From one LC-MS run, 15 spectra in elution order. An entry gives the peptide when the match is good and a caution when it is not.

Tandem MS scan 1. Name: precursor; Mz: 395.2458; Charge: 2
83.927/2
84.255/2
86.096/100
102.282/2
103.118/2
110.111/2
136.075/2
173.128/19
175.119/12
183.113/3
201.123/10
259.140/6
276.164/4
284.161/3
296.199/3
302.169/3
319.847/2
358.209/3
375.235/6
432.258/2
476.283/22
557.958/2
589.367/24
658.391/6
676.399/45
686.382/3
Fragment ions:
* 86.096 = L/I immonium
* 173.128 = a2
* 175.119 = y1
* 183.113 = b2-H2O
* 201.123 = b2
* 259.140 = y2-NH3
* 276.164 = y2
* 284.161 = internal SLT-H2O
* 296.199 = b3-H2O
* 302.169 = internal SLT
* 358.209 = y3-NH3
* 375.235 = y3
* 476.283 = y4
* 589.367 = y5
* 658.391 = y6-H2O
* 676.399 = y6
Ranked matches: {"ISLTVTR": "95%"}
Neutral mass: 788.477 Da

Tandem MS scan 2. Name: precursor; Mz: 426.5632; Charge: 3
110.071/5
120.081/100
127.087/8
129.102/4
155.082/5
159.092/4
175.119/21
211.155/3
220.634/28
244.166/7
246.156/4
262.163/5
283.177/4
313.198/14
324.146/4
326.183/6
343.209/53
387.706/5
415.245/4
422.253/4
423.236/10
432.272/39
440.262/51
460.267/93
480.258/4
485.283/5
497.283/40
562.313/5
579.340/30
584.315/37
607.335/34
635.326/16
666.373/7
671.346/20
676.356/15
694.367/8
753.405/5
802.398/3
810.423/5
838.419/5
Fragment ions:
* 120.081 = b2-NH3²⁺
* 127.087 = internal GP-CO
* 155.082 = internal GP
* 175.119 = y1
* 220.634 = y4²⁺
* 246.156 = y2
* 313.198 = b3
* 326.183 = y3-NH3
* 343.209 = y3
* 422.253 = y4-H2O
* 423.236 = y4-NH3
* 432.272 = a4
* 440.262 = y4
* 460.267 = b4
* 480.258 = y5-NH3
* 497.283 = y5
* 579.340 = a5
* 584.315 = y6
* 607.335 = b5
* 666.373 = a6
* 671.346 = y7
* 676.356 = b6-H2O
* 694.367 = b6
* 810.423 = a8
* 838.419 = b8
Ranked matches: {"RVGFFSSGPPAR": "99%"}
Neutral mass: 1276.668 Da

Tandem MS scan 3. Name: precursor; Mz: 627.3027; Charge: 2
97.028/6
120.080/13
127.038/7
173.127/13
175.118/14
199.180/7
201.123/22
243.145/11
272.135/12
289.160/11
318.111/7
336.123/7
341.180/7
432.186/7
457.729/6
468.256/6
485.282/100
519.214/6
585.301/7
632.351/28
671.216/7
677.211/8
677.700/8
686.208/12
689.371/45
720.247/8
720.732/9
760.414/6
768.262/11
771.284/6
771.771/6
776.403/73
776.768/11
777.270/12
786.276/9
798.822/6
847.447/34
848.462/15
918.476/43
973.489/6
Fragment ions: none made
Ranked matches: not identified
Neutral mass: 1252.591 Da

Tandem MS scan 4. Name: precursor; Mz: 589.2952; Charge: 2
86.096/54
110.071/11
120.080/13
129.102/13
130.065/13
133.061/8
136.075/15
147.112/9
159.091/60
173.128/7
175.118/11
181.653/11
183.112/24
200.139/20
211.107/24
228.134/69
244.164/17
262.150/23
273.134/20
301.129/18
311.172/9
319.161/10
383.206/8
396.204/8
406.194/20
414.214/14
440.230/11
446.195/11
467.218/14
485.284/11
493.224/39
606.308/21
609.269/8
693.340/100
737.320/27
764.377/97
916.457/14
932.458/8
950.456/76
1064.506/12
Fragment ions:
* 86.096 = L/I immonium
* 129.102 = y1-H2O
* 147.112 = y1
* 159.091 = W immonium
* 200.139 = a2
* 211.107 = b2-NH3
* 228.134 = b2
* 273.134 = internal NW-CO
* 301.129 = internal NW
* 319.161 = y3
* 396.204 = b3-H2O
* 406.194 = y4
* 414.214 = b3
* 467.218 = y9-NH3²⁺
* 493.224 = y5
* 606.308 = y6
* 693.340 = y7
* 764.377 = y8
* 916.457 = b9
* 950.456 = y9
* 1064.506 = y10
Ranked matches: {"LNWASLSSGDK": "99%"}
Neutral mass: 1176.576 Da

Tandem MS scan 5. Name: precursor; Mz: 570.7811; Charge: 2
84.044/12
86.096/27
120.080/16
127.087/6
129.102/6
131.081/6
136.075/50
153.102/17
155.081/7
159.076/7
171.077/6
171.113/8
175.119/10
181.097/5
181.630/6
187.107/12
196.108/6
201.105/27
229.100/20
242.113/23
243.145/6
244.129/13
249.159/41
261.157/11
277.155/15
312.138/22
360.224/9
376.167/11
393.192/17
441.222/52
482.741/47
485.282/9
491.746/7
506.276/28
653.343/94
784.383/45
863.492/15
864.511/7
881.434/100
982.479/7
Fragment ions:
* 86.096 = L/I immonium
* 120.080 = F immonium
* 131.081 = a2
* 159.076 = b2
* 175.119 = y1
* 201.105 = internal PM-CO
* 229.100 = internal PM
* 242.113 = b3-H2O
* 261.157 = internal FL
* 376.167 = y3-NH3
* 393.192 = y3
* 441.222 = y7²⁺
* 482.741 = y8-H2O²⁺
* 491.746 = y8²⁺
* 506.276 = y4
* 653.343 = y5
* 784.383 = y6
* 881.434 = y7
* 982.479 = y8
Ranked matches: {"ASTPMFLMSR": "99%"}
Neutral mass: 1139.548 Da

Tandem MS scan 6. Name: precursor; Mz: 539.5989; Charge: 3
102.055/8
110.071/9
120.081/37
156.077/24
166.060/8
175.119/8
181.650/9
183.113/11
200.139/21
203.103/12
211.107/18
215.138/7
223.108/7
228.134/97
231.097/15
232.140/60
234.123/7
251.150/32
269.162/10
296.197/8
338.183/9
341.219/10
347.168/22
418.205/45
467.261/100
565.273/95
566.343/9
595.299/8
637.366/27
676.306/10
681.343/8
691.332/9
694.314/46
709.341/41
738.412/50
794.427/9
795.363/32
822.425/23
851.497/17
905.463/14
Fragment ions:
* 102.055 = E immonium
* 110.071 = H immonium
* 120.081 = F immonium
* 175.119 = y1
* 203.103 = internal TE-CO
* 215.138 = internal LT
* 228.134 = internal GGL
* 231.097 = internal TE
* 232.140 = y2
* 251.150 = b2
* 338.183 = b3
* 347.168 = y3
* 418.205 = y4
* 565.273 = y5
* 595.299 = b5
* 676.306 = y6-H2O
* 681.343 = a7
* 691.332 = b7-H2O
* 694.314 = y6
* 709.341 = b7
* 794.427 = a8
* 795.363 = y7
* 822.425 = b8
* 905.463 = b9-H2O
Ranked matches: {"LHSWAGGLTEFADGR": "99%"}
Neutral mass: 1615.775 Da

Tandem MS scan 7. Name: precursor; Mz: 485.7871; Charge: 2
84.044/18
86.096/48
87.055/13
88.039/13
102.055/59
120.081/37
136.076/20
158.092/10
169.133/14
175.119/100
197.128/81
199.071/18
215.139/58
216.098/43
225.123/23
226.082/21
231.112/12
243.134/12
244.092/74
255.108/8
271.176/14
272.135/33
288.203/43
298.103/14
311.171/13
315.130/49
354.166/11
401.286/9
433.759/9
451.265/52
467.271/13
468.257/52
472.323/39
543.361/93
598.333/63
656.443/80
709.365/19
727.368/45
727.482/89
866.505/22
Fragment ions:
* 84.044 = Q-NH3 immonium
* 86.096 = L/I immonium
* 88.039 = a1
* 158.092 = y1-NH3
* 175.119 = y1
* 216.098 = a2
* 226.082 = b2-H2O
* 244.092 = b2
* 271.176 = y2-NH3
* 288.203 = y2
* 298.103 = b3-NH3
* 315.130 = b3
* 401.286 = y3
* 472.323 = y4
* 543.361 = y5
* 656.443 = y6
* 727.482 = y7
Ranked matches: {"DQALAAILR": "99%"}
Protein: (thale cress) hypothetical protein (AT9943_LOCUS6584, A0A7G2E8N4); Protein positions: 331-339; Organism: Arabidopsis thaliana; Neutral mass: 969.560 Da

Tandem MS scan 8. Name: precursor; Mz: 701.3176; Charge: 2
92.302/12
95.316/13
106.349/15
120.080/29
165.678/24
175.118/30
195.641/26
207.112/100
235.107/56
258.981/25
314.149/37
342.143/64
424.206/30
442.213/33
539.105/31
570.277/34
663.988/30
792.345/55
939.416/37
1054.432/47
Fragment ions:
* 120.080 = F immonium
* 175.118 = y1
* 207.112 = a2
* 235.107 = b2
* 792.345 = y7
* 939.416 = y8
* 1054.432 = y9
Ranked matches: {"SFLDFSTQDEGR": "90%"}
Protein: GYF domain-containing protein (At1g24300, F4I982); Protein positions: 614-625; Organism: Arabidopsis thaliana; Neutral mass: 1400.621 Da

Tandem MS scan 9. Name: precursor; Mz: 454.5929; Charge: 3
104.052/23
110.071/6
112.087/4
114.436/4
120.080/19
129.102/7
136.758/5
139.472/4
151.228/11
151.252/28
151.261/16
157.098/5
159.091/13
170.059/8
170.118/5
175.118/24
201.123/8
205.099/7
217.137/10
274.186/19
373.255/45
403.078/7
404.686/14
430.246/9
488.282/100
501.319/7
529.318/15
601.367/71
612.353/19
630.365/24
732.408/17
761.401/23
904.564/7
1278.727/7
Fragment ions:
* 104.052 = M immonium
* 112.087 = R-NH3 immonium
* 129.102 = internal GV-CO
* 157.098 = internal GV
* 175.118 = y1
* 201.123 = internal VT
* 274.186 = y2
* 373.255 = y3
* 430.246 = b4
* 488.282 = y4
* 501.319 = a5
* 529.318 = b5
* 601.367 = y5
* 612.353 = b6-H2O
* 630.365 = b6
* 732.408 = y6
* 761.401 = b7
Ranked matches: {"KLMGVTMLDVVR": "99%"}
Neutral mass: 1360.757 Da

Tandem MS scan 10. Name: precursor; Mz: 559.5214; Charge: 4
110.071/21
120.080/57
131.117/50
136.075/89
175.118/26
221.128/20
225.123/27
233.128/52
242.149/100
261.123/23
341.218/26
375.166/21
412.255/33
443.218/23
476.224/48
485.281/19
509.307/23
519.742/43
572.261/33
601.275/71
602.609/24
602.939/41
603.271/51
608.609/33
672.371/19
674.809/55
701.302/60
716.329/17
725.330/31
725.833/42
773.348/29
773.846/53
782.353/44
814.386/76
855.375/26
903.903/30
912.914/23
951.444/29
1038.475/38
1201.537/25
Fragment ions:
* 110.071 = H immonium
* 120.080 = F immonium
* 136.075 = Y immonium
* 175.118 = y1
* 225.123 = b2-NH3
* 233.128 = internal PY-CO
* 242.149 = b2
* 261.123 = internal PY
* 341.218 = b3
* 375.166 = internal PYN
* 412.255 = b4
* 443.218 = y3
* 476.224 = y7²⁺
* 509.307 = b5
* 519.742 = y8²⁺
* 572.261 = y4
* 601.275 = y9²⁺
* 608.609 = y14³⁺
* 672.371 = b6
* 674.809 = y10²⁺
* 701.302 = y5
* 716.329 = y11-H2O²⁺
* 725.330 = y11²⁺
* 725.833 = y11²⁺+i
* 773.348 = y12-H2O²⁺
* 773.846 = y12-NH3²⁺
* 782.353 = y12²⁺
* 814.386 = y6
* 855.375 = y13-NH3²⁺
* 903.903 = y14-NH3²⁺
* 951.444 = y7
* 1038.475 = y8
* 1201.537 = y9
Ranked matches: {"LQVAPYNTFYSHLEEHMR": "99%"}
Neutral mass: 2234.056 Da

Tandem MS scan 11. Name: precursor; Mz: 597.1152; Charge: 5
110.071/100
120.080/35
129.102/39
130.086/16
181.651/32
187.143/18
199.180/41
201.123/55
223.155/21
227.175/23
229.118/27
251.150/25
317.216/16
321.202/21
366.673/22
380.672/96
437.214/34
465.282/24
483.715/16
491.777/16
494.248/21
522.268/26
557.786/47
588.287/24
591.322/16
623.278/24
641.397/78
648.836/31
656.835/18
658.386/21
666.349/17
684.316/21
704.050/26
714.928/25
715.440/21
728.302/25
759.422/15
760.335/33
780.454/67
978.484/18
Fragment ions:
* 110.071 = H immonium
* 120.080 = F immonium
* 129.102 = y1-H2O
* 130.086 = y1-NH3
* 199.180 = internal IL-CO
* 201.123 = internal IS
* 223.155 = a2
* 227.175 = internal IL
* 229.118 = internal ID
* 251.150 = b2
* 317.216 = y3
* 321.202 = y6²⁺
* 380.672 = b6²⁺
* 437.214 = b7²⁺
* 491.777 = y9²⁺
* 522.268 = b9²⁺
* 557.786 = b10²⁺
* 623.278 = b5
* 641.397 = y6
* 648.836 = b12-H2O²⁺
* 760.335 = b6
Ranked matches: {"HINEEHILGAISIDKDVDGFHPLNIGK": "90%"}
Protein: Bifunctional protein FolD 2 (FOLD2, Q9LHH7); Protein positions: 110-136; Organism: Arabidopsis thaliana; Neutral mass: 2980.540 Da

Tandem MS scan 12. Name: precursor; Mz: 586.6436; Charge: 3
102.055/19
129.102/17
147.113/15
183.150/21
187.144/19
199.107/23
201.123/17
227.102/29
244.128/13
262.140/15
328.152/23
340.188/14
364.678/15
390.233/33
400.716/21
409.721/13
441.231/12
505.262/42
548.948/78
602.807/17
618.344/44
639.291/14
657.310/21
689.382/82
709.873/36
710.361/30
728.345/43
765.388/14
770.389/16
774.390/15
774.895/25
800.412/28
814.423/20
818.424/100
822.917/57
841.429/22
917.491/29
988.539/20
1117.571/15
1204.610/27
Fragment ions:
* 102.055 = E immonium
* 129.102 = y1-H2O
* 147.113 = y1
* 183.150 = a2
* 199.107 = internal PE-CO
* 201.123 = internal LS
* 227.102 = internal PE
* 244.128 = y2-H2O
* 262.140 = y2
* 328.152 = internal PET
* 340.188 = b3
* 390.233 = y3
* 400.716 = y7-H2O²⁺
* 409.721 = y7²⁺
* 441.231 = b4
* 505.262 = y4
* 548.948 = y15³⁺
* 602.807 = y11²⁺
* 618.344 = y5
* 657.310 = internal PETLSE
* 689.382 = y6
* 709.873 = y13²⁺
* 765.388 = y14-H2O²⁺
* 770.389 = b7
* 774.390 = y14²⁺
* 774.895 = y14²⁺+i
* 800.412 = y7-H2O
* 818.424 = y7
* 822.917 = y15²⁺
* 841.429 = b8
* 917.491 = y8
* 988.539 = y9
* 1117.571 = y10
* 1204.610 = y11
Ranked matches: {"LPETLSEAVEALDKDK": "99%"}
Neutral mass: 1756.909 Da

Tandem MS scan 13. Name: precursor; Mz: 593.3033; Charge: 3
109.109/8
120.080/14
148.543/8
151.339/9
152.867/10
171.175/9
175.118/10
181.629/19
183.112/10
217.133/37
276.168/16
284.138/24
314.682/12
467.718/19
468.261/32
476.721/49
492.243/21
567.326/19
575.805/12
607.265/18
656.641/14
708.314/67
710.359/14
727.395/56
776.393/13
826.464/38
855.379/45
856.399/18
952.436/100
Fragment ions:
* 120.080 = F immonium
* 175.118 = y1
* 276.168 = y2
* 284.138 = internal PW
* 467.718 = y8-H2O²⁺
* 468.261 = internal PWLA
* 476.721 = y8²⁺
* 492.243 = y4
* 567.326 = internal PWLAV
* 607.265 = y5
* 708.314 = y6
* 710.359 = b6-NH3
* 727.395 = b6
* 826.464 = b7
* 855.379 = y7
* 952.436 = y8
Ranked matches: {"KMPWLAVPFTDSETR": "99%"}
Neutral mass: 1776.888 Da

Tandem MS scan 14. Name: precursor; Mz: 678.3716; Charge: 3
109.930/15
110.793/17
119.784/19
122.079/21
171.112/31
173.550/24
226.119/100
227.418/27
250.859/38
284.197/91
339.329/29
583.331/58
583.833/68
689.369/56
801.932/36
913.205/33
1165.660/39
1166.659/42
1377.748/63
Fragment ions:
* 171.112 = b2
* 226.119 = internal PQ
* 284.197 = b3
* 583.331 = y10²⁺
* 583.833 = y10²⁺+i
* 689.369 = y12²⁺
* 801.932 = y14²⁺
* 1165.660 = y10
* 1166.659 = y10+i
* 1377.748 = y12
Ranked matches: {"GLLFPQPDPETHIISQLK": "90%"}
Neutral mass: 2032.093 Da

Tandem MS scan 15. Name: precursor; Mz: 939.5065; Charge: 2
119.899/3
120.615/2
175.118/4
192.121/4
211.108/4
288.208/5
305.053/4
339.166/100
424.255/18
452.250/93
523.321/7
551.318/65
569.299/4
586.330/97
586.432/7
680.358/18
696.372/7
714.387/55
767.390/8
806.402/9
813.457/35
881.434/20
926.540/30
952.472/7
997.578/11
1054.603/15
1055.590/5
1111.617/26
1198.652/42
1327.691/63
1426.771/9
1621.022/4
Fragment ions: none made
Ranked matches: not identified
Neutral mass: 1876.998 Da

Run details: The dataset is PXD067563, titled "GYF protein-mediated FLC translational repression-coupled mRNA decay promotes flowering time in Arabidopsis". The sample comes from Arabidopsis thaliana. Sample details: material: seedlings; time: 1 week old; genotype: gyf-1 complemented with pGYF1-GYF1-GFP; treatment: GFP-Trap pull-down; extract: GFP-Trap immunoprecipitate, on-bead digest. Digestion protease: trypsin. Instrument and fragmentation method: Orbitrap Eclipse, HCD.